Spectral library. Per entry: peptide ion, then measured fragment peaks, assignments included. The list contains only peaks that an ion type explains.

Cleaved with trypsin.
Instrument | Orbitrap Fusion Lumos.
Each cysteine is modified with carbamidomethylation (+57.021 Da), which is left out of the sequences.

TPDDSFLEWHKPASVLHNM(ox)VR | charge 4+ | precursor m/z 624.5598
110.071 14 imm(H)
120.081 11 imm(F)
159.091 9 imm(W)
171.113 20 a2
175.118 7 y1
199.108 12 b2
304.666 5 y5-CH4SO++
318.092 6 int DDS
328.114 10 int PDD
336.665 17 y5++
393.207 6 y6++
429.163 5 b4
465.161 5 int DDSF
471.266 9 y4-CH4SO
521.777 5 y9++
530.948 8 y13+++
531.283 11 y13+++ 13C
535.264 26 y4
538.305 11 y10-CH4SO++
561.298 6 y10-H2O++
562.213 6 int PDDSF
570.303 59 y10++
573.962 7 y14+++
599.297 65 y20++++
599.548 100 y20++++ 13C
599.798 67 y20++++ 13C2
602.351 7 y11-CH4SO++
608.327 15 y5-CH4SO
608.560 8 precursor-CH4SO++++
608.809 6 precursor-CH4SO++++ 13C
609.061 10 precursor-CH4SO++++ 13C2
609.314 7 precursor-CH4SO++++ 13C3
611.657 10 y15+++
620.057 10 precursor-H2O++++
620.306 11 precursor-NH3++++
634.352 24 y11++
660.682 12 y16+++
672.326 35 y5
678.814 7 b11++
689.692 14 y17+++
694.367 12 y12-NH3++
702.882 18 y12++
721.411 8 y6-CH4SO
728.035 23 y18+++
766.376 48 y19+++
785.406 15 y6
795.918 14 y13++
798.726 15 y20+++
860.445 10 y14++
860.939 11 y14++ 13C
905.386 6 b8
971.510 5 y8
1075.603 14 y10-CH4SO
1139.600 22 y10
Confidence: high, 99%